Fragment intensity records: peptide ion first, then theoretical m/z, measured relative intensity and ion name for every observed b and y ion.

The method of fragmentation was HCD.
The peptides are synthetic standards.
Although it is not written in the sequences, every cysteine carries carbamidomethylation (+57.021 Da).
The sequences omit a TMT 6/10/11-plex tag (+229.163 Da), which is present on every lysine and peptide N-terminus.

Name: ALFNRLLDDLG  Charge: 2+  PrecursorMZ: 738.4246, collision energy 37
(189.123,3) (y2);
(301.207,19) (b1);
(414.291,18) (b2);
(416.256,14) (b5²⁺);
(472.798,5) (b6²⁺);
(529.340,4) (b7²⁺);
(561.360,15) (b3);
(586.853,57) (b8²⁺);
(644.367,100) (b9²⁺);
(675.403,8) (b4);
(700.909,7) (b10²⁺);
(801.446,3) (y7);
(915.489,5) (y8);
(944.588,2) (b6);
(1062.558,9) (y9);
(1175.642,10) (y10)

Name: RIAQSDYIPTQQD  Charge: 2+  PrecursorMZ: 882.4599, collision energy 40
(134.045,10) (y1);
(262.103,14) (y2);
(386.271,12) (b1);
(390.162,4) (y3);
(450.759,90) (b6²⁺);
(499.355,4) (b2);
(532.290,18) (b7²⁺);
(570.393,4) (b3);
(588.262,8) (y5);
(588.832,5) (b8²⁺);
(900.510,100) (b6);
(1063.573,24) (b7)

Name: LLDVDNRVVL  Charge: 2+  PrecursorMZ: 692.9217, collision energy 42
(132.102,4) (y1);
(231.170,13) (y2);
(330.239,5) (y3);
(343.254,45) (b1);
(456.338,21) (b2);
(486.340,5) (y4);
(528.306,26) (b7²⁺);
(571.365,78) (b3);
(577.840,4) (b8²⁺);
(600.383,100) (y5);
(627.374,4) (b9²⁺);
(670.434,19) (b4);
(715.410,4) (y6);
(785.461,45) (b5);
(814.478,25) (y7);
(899.504,7) (b6);
(929.505,9) (y8);
(1042.589,11) (y9);
(1055.605,4) (b7);
(1154.673,1) (b8)

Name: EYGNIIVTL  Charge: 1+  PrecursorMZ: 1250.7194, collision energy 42
(233.150,2) (y2);
(332.218,15) (y3);
(359.213,95) (b1);
(522.276,27) (b2);
(579.298,41) (b3);
(693.341,100) (b4);
(806.425,14) (b5);
(892.514,3) (y8);
(919.509,3) (b6)

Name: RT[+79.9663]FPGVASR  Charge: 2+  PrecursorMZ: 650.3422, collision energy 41
(175.119,100) (y1);
(262.151,12) (y2);
(333.188,11) (y3);
(386.271,36) (b1);
(432.257,3) (y4);
(434.718,4) (b5²⁺);
(484.252,3) (b6²⁺);
(489.278,6) (y5);
(586.331,57) (y6);
(733.399,48) (y7)

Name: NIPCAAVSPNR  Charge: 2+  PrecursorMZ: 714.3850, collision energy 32
(175.119,3) (y1);
(344.213,8) (b1);
(386.215,1) (y3);
(457.297,7) (b2);
(473.247,1) (y4);
(486.240,1) (y9²⁺);
(572.315,1) (y5);
(643.352,1) (y6);
(714.381,100) (b4);
(785.418,1) (b5);
(856.455,2) (b6);
(874.420,1) (y8);
(955.523,2) (b7);
(971.473,13) (y9);
(1042.555,2) (b8);
(1084.557,2) (y10);
(1253.651,1) (b10)

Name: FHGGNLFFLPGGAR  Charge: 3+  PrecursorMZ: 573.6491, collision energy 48
(175.119,25) (y1);
(229.130,11) (y5²⁺);
(246.156,2) (y2);
(257.652,61) (b2²⁺);
(286.163,40) (b3²⁺);
(303.178,3) (y3);
(314.674,49) (b4²⁺);
(360.199,19) (y4);
(371.695,100) (b5²⁺);
(377.239,45) (b1);
(428.237,11) (b6²⁺);
(457.252,65) (y5);
(514.298,26) (b2);
(570.336,14) (y6);
(571.319,9) (b3);
(628.340,13) (b4);
(717.404,17) (y7);
(742.383,39) (b5);
(855.467,4) (b6);
(864.473,6) (y8)